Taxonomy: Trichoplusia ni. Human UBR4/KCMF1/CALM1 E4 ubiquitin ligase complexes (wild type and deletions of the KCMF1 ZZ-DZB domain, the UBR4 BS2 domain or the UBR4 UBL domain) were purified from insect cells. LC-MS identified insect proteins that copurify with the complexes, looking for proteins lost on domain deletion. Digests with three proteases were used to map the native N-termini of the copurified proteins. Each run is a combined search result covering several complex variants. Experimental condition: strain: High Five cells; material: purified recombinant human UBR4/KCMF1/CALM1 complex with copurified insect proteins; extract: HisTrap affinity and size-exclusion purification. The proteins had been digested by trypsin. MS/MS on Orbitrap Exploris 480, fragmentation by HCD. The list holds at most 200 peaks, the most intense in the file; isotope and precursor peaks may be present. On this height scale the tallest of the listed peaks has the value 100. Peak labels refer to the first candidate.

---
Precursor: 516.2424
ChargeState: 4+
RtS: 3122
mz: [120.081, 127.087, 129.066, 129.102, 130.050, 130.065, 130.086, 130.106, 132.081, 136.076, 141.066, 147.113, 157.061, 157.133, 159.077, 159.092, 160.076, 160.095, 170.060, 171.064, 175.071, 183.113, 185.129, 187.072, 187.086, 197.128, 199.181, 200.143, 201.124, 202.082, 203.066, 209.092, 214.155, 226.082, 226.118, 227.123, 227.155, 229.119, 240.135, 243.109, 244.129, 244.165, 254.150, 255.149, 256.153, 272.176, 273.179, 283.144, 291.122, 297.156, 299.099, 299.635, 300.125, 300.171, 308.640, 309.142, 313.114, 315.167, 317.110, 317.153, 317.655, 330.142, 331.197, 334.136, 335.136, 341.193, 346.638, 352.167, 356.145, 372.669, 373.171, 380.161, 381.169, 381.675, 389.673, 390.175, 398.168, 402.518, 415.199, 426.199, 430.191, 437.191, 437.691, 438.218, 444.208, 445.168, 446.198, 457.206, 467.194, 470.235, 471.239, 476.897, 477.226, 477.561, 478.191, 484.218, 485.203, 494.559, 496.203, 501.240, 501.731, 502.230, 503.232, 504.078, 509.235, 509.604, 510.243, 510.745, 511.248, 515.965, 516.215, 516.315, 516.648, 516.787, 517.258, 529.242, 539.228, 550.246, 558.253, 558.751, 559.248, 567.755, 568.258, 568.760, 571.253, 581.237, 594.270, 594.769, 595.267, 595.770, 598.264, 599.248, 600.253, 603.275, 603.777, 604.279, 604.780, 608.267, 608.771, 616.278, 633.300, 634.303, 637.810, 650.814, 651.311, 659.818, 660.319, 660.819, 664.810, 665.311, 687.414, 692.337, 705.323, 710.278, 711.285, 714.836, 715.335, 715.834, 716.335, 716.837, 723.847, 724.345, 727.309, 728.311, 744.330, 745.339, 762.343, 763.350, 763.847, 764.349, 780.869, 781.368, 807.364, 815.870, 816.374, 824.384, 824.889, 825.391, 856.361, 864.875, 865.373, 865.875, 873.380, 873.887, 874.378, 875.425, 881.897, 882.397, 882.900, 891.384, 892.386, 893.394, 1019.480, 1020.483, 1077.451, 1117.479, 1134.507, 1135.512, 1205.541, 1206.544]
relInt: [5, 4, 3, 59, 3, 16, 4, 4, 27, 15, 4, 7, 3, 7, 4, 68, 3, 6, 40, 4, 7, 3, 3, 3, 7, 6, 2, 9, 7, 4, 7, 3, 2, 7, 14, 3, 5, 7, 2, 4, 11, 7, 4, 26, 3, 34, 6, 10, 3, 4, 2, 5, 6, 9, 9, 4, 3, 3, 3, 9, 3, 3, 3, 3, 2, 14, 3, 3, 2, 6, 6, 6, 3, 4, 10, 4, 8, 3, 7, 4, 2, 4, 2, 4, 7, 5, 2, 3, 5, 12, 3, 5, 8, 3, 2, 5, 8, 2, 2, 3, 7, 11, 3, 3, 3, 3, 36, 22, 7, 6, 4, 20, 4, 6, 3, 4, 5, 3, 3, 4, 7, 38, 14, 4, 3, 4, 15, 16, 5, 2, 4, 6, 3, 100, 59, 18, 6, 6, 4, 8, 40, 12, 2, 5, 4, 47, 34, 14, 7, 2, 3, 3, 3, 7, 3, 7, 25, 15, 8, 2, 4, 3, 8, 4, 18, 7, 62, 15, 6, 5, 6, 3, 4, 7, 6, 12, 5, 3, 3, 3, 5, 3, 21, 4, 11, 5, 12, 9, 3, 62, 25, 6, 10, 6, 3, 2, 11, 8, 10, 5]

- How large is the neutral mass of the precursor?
  2060.940 Da, where the mass equals 4 times (m/z − 1.00728).

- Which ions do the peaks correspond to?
  147.113 y1 +K
341.193 y2 +H[Carbamidomethyl]
470.235 y3 +E
633.300 y4 +Y
317.153 y4^2
762.343 y5 +E
381.675 y5^2
891.384 y6 +E
446.198 y6^2
1019.480 y7 +K
510.243 y7^2
1134.507 y8 +D
567.755 y8^2
1205.541 y9 +A
603.275 y9^2
402.518 y9^3
659.818 y10^2 +L
723.847 y11^2 +Q
780.869 y12^2 +N
824.384 y13^2 +S
881.897 y14^2 +D
300.171 b2 +WL
415.199 b3 +D
502.230 b4 +S
616.278 b5 +N
744.330 b6 +Q
650.814 b11^2
715.335 b12^2 +E
129.102 y1-H2O
130.086 y1-NH3
308.640 y4-NH3^2
372.669 y5-H2O^2
873.380 y6-H2O
437.191 y6-H2O^2
501.240 y7-H2O^2
501.731 y7-NH3^2
1117.479 y8-NH3
558.751 y8-H2O^2
559.248 y8-NH3^2
594.270 y9-H2O^2
714.836 y11-H2O^2
815.870 y13-NH3^2
484.218 b4-H2O
598.264 b5-H2O
599.248 b5-NH3
727.309 b6-NH3
272.176 a2
716.335 a6
157.133 int. LA-CO
159.077 int. AD-CO
175.071 int. DS-CO
185.129 int. LA
187.072 int. AD
201.124 int. LD-CO
202.082 int. SN
203.066 int. DS
229.119 int. LD
243.109 int. NQ
244.129 int. DK
299.099 int. DSN-H2O
315.167 int. ADK
317.110 int. DSN
330.142 int. SNQ
373.171 int. DKE
430.191 int. LDSN
444.208 int. ADKE
445.168 int. DSNQ
136.076 imm(Y)
159.092 imm(W)
160.095 imm(W) 13C
273.179 a2 13C
309.142 y4-NH3^2 13C
317.655 y4^2 13C
437.691 y6-H2O^2 13C
471.239 y3 13C
503.232 b4 13C
510.745 y7^2 13C
511.248 y7^2 13C2
568.258 y8^2 13C
568.760 y8^2 13C2
594.769 y9-H2O^2 13C
595.267 y9-H2O^2 13C2
595.770 y9-H2O^2 13C3
600.253 b5-NH3 13C
603.777 y9^2 13C
604.279 y9^2 13C2
604.780 y9^2 13C3
634.303 y4 13C
651.311 b11^2 13C
660.319 y10^2 13C
660.819 y10^2 13C2
715.834 b12^2 13C
724.345 y11^2 13C
728.311 b6-NH3 13C
745.339 b6 13C
763.350 y5 13C
764.349 y5 13C2
781.368 y12^2 13C
816.374 y13-NH3^2 13C
824.889 y13^2 13C
825.391 y13^2 13C2
874.378 y6-H2O 13C
882.397 y14^2 13C
882.900 y14^2 13C2
892.386 y6 13C
893.394 y6 13C2
1020.483 y7 13C
1135.512 y8 13C
1206.544 y9 13C

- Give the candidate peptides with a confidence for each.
  WLDSNQLADKEEYEH[Carbamidomethyl]K, probability 90%

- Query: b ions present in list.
  b2, b3, b4, b5, b6, b11 and b12.

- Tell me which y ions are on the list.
  y1, y2, y3, y4, y5, y6, y7, y8, y9, y10, y11, y12, y13 and y14.

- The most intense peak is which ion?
  The peak at m/z 603.275 is y9^2: the last 9 residues (ADKEEYEHK), charge 2+.

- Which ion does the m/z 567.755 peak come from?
  That peak, m/z 567.755, is y8^2: the last 8 residues (DKEEYEHK), charge 2+.